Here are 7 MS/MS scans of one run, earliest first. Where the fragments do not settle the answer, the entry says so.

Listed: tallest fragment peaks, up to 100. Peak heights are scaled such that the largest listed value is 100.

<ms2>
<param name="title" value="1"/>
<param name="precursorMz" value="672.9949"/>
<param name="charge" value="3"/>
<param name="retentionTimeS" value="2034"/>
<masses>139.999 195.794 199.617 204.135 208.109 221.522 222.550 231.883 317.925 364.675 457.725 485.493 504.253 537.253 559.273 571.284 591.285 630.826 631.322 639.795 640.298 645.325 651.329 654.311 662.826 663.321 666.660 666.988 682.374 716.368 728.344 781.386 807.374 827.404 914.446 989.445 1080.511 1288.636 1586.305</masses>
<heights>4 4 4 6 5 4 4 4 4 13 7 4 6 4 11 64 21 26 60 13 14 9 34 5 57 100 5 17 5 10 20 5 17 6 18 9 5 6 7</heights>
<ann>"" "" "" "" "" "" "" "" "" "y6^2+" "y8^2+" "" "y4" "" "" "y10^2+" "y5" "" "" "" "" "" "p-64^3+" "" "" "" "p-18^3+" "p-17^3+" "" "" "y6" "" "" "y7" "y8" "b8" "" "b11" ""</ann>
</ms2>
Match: IRM[Oxidation]ENSQNISVHSSNQR selected as M+1 (prob. 90%)

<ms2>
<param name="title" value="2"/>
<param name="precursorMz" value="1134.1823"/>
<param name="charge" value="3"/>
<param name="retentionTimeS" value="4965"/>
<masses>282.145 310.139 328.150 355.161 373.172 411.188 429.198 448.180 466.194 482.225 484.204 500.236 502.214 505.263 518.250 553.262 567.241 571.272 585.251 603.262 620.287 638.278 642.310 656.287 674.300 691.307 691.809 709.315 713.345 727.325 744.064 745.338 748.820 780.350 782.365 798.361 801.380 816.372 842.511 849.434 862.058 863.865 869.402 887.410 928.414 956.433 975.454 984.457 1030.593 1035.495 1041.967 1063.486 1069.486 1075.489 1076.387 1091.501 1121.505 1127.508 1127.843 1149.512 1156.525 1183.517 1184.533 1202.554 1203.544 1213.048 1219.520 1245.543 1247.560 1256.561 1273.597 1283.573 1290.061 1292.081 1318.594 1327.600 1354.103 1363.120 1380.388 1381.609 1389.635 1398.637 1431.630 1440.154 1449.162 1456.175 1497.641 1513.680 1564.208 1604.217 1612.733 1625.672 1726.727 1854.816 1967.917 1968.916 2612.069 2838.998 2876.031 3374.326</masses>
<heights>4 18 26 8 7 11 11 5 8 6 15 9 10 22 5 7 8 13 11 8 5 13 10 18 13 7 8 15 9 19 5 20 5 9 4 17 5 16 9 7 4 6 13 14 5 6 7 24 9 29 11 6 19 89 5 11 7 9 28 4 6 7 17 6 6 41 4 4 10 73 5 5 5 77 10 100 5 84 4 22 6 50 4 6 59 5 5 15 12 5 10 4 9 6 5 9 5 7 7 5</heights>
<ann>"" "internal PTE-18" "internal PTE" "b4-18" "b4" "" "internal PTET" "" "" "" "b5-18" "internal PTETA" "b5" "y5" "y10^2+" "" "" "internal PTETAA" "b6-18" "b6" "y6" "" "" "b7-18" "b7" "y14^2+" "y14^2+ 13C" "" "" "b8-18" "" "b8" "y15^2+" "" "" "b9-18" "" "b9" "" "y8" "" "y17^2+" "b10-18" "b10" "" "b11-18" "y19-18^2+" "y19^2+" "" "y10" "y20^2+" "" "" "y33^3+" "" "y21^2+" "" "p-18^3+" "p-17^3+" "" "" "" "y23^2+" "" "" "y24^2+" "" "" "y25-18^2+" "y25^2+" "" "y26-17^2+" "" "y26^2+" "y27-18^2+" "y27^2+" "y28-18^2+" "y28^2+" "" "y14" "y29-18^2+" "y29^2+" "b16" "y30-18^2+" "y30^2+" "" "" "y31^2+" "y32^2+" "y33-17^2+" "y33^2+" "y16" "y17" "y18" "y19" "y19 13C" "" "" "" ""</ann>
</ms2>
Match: SSPTETAAAASGGEVDIKTEDSSGDGETKDGTEAK selected as M+2 (prob. 99%)

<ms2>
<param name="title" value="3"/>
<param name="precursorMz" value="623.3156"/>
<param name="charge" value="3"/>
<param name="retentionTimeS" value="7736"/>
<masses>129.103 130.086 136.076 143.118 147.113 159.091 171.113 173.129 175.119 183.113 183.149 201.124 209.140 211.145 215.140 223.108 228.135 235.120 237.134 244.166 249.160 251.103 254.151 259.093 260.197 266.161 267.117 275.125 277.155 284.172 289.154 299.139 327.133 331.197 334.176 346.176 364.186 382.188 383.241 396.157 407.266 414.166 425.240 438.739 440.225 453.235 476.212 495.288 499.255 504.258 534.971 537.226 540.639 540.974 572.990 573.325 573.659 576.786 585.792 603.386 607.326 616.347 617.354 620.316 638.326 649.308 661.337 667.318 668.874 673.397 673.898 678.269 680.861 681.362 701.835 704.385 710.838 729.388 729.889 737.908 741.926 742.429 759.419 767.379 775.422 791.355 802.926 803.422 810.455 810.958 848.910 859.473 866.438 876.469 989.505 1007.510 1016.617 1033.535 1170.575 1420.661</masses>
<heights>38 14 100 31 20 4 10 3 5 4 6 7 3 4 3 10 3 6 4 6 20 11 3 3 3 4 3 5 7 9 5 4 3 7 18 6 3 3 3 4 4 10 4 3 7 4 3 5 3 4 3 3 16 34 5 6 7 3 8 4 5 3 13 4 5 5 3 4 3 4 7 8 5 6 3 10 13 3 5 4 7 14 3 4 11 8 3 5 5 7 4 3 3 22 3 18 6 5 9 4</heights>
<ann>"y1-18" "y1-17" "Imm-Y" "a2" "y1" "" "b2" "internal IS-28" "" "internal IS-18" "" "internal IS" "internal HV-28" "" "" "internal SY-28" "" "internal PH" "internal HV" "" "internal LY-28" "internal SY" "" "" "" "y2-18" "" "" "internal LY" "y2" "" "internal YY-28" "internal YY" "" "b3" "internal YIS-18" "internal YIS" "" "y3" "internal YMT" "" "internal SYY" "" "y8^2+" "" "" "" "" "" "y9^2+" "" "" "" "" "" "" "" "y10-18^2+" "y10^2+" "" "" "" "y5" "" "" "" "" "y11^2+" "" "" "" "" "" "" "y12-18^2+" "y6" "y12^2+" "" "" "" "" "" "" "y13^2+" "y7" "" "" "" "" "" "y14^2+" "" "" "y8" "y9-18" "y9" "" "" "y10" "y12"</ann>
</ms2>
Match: GLYISYYMTASPHVHK selected as M+1 (prob. 99%)

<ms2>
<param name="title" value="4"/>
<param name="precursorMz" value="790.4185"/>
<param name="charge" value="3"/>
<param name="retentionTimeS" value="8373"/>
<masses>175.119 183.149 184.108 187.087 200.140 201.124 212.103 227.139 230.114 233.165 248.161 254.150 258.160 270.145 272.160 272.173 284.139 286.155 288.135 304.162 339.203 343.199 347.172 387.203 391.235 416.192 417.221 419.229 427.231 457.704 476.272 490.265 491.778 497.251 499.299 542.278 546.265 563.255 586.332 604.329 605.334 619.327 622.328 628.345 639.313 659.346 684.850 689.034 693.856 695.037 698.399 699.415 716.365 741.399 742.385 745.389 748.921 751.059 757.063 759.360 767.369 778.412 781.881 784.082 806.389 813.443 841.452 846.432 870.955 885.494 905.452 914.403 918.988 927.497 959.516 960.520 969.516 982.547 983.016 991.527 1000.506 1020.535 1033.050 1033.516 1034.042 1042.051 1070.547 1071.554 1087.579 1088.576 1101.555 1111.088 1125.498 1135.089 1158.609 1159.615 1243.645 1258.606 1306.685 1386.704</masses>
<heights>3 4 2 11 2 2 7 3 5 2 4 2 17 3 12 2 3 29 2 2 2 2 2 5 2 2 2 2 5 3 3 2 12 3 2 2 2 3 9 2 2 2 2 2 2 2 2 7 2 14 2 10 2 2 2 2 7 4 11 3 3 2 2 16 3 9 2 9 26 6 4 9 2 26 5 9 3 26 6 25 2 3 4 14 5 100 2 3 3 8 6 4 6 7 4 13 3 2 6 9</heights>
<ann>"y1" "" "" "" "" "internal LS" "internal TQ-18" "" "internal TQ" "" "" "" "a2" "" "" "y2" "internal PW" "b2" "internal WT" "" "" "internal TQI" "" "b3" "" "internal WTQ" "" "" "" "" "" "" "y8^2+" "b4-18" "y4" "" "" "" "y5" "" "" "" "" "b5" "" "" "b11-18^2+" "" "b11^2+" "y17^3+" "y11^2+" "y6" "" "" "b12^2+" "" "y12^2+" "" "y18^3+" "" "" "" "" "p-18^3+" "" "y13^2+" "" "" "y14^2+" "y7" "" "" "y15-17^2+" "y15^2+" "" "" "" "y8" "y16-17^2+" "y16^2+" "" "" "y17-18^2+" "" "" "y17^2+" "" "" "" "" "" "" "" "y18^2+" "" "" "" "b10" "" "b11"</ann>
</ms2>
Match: VWTQIDETREKPWLSVQPR selected as M+1 (prob. 99%)

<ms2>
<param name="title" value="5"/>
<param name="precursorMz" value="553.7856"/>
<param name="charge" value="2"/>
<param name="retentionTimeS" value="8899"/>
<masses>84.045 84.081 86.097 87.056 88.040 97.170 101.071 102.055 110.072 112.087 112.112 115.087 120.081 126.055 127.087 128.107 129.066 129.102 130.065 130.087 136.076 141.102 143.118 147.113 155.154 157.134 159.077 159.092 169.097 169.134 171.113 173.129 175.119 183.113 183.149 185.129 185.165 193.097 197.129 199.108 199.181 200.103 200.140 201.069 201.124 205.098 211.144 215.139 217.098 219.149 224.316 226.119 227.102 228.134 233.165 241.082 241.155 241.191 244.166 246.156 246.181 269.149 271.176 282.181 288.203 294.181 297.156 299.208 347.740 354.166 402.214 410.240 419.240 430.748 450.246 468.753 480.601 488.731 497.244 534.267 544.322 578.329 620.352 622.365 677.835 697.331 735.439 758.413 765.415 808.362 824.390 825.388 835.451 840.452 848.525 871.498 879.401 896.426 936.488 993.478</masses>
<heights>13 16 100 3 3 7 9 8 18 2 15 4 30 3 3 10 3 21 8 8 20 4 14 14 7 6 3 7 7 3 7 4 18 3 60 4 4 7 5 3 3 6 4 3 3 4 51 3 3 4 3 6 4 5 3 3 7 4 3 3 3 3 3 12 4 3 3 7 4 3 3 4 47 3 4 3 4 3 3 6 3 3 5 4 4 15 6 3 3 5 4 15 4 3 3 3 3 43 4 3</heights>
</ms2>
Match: unknown

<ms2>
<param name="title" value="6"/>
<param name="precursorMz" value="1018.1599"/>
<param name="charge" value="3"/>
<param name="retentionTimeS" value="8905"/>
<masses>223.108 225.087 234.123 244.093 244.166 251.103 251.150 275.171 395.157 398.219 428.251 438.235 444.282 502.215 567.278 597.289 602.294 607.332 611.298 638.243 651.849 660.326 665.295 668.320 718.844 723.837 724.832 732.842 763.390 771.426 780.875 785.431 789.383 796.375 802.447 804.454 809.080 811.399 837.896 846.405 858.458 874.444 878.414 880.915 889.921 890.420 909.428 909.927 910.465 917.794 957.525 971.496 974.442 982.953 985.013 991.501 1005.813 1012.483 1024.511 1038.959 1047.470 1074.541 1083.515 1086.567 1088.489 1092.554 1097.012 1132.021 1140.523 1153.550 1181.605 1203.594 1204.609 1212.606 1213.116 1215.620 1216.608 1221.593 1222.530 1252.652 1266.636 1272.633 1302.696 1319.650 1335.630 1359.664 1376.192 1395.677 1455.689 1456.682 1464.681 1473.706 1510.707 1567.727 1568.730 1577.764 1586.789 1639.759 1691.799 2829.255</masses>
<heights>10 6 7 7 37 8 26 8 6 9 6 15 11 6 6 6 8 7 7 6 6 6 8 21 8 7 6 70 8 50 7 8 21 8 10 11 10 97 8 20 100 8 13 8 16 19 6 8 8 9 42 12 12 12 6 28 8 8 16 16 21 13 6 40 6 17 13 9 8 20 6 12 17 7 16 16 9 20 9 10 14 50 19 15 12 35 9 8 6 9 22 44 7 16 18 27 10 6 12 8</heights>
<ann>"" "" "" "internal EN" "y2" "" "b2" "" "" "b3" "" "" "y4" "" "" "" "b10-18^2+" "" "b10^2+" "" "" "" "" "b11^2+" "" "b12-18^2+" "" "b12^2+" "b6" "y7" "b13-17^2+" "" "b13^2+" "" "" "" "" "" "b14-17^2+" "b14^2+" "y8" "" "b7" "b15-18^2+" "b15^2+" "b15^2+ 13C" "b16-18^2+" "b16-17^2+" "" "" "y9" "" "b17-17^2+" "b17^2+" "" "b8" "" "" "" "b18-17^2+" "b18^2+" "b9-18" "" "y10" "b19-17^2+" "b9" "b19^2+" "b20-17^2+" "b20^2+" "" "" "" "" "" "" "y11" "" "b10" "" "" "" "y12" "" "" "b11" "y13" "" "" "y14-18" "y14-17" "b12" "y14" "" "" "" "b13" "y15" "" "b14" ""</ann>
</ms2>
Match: IHFIHDDLTENELNSGEEVSPTESLPK selected as M+2 (prob. 99%)

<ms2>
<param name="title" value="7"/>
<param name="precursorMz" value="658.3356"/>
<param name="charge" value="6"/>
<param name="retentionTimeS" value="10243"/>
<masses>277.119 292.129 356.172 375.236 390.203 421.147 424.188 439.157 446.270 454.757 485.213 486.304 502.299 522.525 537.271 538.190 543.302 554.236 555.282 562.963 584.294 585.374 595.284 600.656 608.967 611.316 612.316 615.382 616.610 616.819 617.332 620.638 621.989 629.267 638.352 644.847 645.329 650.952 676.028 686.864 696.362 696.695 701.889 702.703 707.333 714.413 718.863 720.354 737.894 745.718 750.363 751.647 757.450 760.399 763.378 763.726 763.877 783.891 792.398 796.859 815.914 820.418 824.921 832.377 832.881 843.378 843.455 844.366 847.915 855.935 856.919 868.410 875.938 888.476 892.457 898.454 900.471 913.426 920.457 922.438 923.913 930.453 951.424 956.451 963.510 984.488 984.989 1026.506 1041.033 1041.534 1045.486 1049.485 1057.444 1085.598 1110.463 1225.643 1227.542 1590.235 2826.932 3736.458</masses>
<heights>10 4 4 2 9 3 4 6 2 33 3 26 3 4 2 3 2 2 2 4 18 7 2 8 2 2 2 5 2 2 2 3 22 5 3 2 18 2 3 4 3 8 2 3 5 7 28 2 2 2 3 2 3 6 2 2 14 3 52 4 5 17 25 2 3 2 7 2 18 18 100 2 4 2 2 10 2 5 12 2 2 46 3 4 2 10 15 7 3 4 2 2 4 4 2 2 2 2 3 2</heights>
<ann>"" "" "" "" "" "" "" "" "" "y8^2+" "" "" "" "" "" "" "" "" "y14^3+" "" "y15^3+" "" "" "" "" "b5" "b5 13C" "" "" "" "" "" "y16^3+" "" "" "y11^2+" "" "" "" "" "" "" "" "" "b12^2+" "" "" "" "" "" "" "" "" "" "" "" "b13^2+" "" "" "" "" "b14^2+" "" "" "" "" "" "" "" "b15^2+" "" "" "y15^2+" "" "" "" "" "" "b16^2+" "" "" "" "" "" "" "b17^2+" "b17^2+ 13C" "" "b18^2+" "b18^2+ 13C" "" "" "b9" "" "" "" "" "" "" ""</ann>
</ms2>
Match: LRPEDDSEDSRIILAEQLISDM[Oxidation]IHKDPQSRPPAR selected as M+1 (prob. 70%) or LRPEDDSEDSRIILAEQ[Deamidated]LISDM[Oxidation]IHKDPQSRPPAR (prob. 15%)

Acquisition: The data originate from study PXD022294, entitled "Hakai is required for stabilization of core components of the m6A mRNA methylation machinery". The biological source of the sample is Drosophila melanogaster. Recorded for this sample: strain: S2R+; material: cells; genotype: control knockdown (lacZ dsRNA). The protease used was trypsin. Instrument used: Q Exactive Plus. Fragmentation used: HCD.